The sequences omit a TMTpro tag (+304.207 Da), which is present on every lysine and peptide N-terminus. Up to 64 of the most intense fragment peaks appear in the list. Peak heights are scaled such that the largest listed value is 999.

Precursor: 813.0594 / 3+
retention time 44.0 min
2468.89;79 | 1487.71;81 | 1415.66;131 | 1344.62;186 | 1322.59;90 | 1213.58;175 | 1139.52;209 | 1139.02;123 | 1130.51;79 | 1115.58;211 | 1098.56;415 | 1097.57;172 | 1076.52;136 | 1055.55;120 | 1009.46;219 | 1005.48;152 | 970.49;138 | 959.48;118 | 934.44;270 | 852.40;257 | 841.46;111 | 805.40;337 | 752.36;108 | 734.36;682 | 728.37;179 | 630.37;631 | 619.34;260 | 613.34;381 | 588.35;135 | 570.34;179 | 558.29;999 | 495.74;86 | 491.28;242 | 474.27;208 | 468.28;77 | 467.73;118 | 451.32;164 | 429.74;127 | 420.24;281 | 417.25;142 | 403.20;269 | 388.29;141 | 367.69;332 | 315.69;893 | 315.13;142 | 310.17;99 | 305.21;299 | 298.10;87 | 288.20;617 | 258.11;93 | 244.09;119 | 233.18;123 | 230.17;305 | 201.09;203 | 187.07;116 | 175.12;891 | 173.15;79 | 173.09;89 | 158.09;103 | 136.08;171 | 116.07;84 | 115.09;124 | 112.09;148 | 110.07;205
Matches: {"DAQDAEAAMDGAELDGRELR": "99%"}
Modifications: only the fixed ones
Molecular formula: C92[13C]7H162N28[15N]2O39S
Calculated mass: 2436.1512 Da
Error: +2.1 ppm
Intensity explained: 74%
Taxon: Homo sapiens
Measured neutral mass: 2436.156 Da
Order taken from the database: M9-D10, G11-E13, L14-D15, G16-R17
Fragment matches:
m/z 112.09: imm R-NH3
m/z 158.09: y1-NH3
m/z 173.09: int AE-CO
m/z 175.12: y1
m/z 187.07: int DA
m/z 201.09: int AE
m/z 244.09: int QD
m/z 258.11: int GAE
m/z 288.20: y2
m/z 305.21: tag ion
m/z 315.13: int AQD
m/z 315.69: y5++
m/z 417.25: y3
m/z 420.24: b1
m/z 429.74: y7++
m/z 491.28: b2
m/z 558.29: y10++
m/z 613.34: y5-NH3
m/z 619.34: b3
m/z 630.37: y5
m/z 728.37: y6-NH3
m/z 734.36: b4
m/z 752.36: y14++
m/z 805.40: b5
m/z 841.46: y7-NH3
m/z 852.40: y16++
m/z 934.44: b6
m/z 970.49: y8-NH3
m/z 1005.48: b7
m/z 1009.46: y19++
m/z 1076.52: b8
m/z 1097.57: y10-H2O
m/z 1098.56: y10-NH3
m/z 1115.58: y10
m/z 1213.58: y11-NH3
m/z 1322.59: b10
m/z 1344.62: y12-NH3
m/z 1415.66: y13-NH3

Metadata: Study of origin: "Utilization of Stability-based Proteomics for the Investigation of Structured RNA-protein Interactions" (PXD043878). The biological source of the sample is Homo sapiens. Experimental condition: strain: LNCaP; material: nuclear lysate. Peptides were generated by digestion with trypsin. The instrument was Orbitrap Exploris 480, and the fragmentation method was HCD.